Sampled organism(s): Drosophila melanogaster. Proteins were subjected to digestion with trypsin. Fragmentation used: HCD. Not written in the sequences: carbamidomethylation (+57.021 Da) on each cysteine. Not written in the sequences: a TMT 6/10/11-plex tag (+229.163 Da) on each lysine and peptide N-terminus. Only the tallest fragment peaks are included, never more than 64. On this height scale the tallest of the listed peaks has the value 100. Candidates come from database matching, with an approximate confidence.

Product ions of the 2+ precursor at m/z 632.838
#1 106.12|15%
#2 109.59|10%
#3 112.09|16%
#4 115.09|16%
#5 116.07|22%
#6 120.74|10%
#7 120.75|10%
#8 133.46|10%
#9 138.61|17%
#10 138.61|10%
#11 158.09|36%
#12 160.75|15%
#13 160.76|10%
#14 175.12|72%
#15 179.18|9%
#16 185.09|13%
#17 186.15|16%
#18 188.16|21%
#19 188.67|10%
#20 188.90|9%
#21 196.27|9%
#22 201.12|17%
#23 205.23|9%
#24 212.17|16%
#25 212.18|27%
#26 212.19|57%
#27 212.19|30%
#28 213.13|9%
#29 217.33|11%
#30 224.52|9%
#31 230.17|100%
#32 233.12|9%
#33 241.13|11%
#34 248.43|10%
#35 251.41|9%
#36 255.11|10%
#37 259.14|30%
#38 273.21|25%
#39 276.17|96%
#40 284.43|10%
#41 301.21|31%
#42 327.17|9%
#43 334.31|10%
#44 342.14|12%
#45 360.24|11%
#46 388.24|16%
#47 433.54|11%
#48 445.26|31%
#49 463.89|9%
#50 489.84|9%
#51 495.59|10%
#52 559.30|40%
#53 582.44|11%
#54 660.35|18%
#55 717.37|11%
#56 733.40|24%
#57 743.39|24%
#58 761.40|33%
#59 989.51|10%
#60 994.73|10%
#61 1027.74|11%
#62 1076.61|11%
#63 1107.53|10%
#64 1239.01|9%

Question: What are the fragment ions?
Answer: imm(R-NH3) 112.09, y1-NH3 158.09, y1 175.12, whole tag 230.17, y2-NH3 259.14, a1 273.21, y2 276.17, b1 301.21, a2 360.24, b2 388.24, b3 445.26, b4 559.30, b5 660.35, a6 733.40, b6-H2O 743.39, b6 761.40, b8 989.51

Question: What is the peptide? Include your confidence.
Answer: ASGNTTVETR
Est. probability: 0.99
Competing matches: none found

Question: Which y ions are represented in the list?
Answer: y1 and y2.

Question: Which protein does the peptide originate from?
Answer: Bifunctional purine biosynthesis protein ATIC (BEST:GH11240, Q9VC18), residues 160 to 169.